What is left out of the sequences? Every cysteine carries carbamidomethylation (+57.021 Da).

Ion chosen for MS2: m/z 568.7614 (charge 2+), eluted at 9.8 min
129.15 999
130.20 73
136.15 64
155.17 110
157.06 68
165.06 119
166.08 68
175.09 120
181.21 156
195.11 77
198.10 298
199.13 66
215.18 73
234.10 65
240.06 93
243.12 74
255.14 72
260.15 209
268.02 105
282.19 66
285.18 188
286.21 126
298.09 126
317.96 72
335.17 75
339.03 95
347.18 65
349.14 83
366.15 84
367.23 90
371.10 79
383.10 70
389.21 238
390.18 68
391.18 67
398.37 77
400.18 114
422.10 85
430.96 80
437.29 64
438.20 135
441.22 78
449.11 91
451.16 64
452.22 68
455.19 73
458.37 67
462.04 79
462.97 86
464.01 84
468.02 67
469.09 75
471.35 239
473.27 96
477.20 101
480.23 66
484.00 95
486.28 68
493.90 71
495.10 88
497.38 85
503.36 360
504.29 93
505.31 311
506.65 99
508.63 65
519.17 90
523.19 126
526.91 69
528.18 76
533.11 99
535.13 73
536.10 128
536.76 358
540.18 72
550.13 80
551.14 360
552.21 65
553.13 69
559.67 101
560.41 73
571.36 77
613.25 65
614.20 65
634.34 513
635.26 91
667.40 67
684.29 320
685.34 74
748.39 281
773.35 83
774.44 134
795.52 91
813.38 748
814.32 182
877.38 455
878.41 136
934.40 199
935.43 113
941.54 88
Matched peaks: y1 +R at 175.09 | y3 +TN at 390.18 | y5 +PM(+15.99) at 634.34 | y6 +N at 748.39 | y7 +E at 877.38 | b2 +MK at 260.15 | b3 +E at 389.21 | b2-17 at 243.12 | b3-18 at 371.10 | b4-17 at 486.28 | a8 at 934.40 | y8(2+) or b4 at 503.36 | p-18(2+) at 559.67 | y5 M+1 at 635.26 | y7 M+1 at 878.41
Peptide call: MKENPM(+15.99)TNR
Estimated probability: 0.99
Calculated monoisotopic mass: 1135.5114 Da | Precursor mass error: -2.8 ppm | Explained intensity: 22% | Backbone bonds with an ion: 5 of 8 | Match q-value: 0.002 | From protein: Sulfotransferase 1C2 (SULT1C2, O00338) | Position in protein: 233-241 | Protein's organism: Homo sapiens | Measured neutral mass: 1135.508 Da

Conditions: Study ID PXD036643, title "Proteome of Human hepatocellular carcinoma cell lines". The sample originates from Homo sapiens. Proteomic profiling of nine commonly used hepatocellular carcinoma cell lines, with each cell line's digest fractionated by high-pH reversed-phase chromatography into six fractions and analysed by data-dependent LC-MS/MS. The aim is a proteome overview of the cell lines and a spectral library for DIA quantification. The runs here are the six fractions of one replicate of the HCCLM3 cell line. Recorded for this sample: run type: fraction series; strain: HCCLM3; material: cultured cells; health: hepatocellular carcinoma; medium: DMEM with 10% fetal bovine serum; extract: whole-cell lysate tryptic peptides, high-pH reversed-phase fractionated; fraction: 3. The protein sample was treated with trypsin for digestion. Precursors were fragmented using HCD; instrument: Q Exactive HF. Low-resolution MS/MS; allow 0.5 m/z on fragment masses.